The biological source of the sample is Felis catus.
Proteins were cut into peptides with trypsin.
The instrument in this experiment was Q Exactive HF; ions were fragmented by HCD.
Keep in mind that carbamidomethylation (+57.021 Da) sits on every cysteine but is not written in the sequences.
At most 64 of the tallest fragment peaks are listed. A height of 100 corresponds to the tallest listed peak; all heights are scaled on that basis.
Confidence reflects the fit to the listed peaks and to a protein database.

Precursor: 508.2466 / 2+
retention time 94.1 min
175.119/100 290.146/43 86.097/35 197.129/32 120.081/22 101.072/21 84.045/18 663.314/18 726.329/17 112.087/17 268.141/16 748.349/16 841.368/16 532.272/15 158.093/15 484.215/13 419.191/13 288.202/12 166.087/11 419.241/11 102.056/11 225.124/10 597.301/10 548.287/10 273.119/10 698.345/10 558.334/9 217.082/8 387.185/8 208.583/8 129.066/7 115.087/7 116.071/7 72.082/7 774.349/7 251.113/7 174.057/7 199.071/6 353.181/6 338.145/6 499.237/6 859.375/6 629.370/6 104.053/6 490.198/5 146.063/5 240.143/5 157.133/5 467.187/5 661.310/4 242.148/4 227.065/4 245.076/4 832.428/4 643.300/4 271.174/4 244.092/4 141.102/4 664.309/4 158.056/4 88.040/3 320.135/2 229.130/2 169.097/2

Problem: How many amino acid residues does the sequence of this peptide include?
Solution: Number of residues: 8.

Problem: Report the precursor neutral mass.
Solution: 1014.479 Da, the result of (m/z minus 1.00728) times 2.

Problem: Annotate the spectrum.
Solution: 175.119 [y1 +R]; 290.146 [y2 +D]; 419.191 [y3 +E]; 532.272 [y4 +L]; 661.310 [y5 +E]; 748.349 [y6 +S]; 268.141 [b2 +(pyro)-QR]; 484.215 [b4 +SE]; 597.301 [b5 +L]; 841.368 [b7 +ED]; 158.093 [y1-NH3]; 273.119 [y2-NH3]; 643.300 [y5-H2O]; 251.113 [b2-NH3]; 338.145 [b3-NH3]; 467.187 [b4-NH3]; 84.045 [a1]; 240.143 [a2]; 499.237 [parent-H2O^2+]; 199.071 [int(SE-H2O)]; 217.082 [int(SE)]; 227.065 [int(ED-H2O)]; 245.076 [int(ED)]; 86.097 [Imm-L/I]; 88.040 [Imm-D]; 101.072 [Imm-Q]; 102.056 [Imm-E]; 112.087 [Imm-R-NH3]

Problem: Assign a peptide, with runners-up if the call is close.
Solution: (pyro)-QRSELEDR, probability 99%

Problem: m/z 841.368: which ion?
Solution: m/z 841.368 is b7: the first 7 residues (QRSELED), charge 1+.

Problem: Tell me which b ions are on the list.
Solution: b2, b4, b5 and b7.

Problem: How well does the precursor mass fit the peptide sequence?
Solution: theoretical_mz=508.2438; error=+5.5 ppm.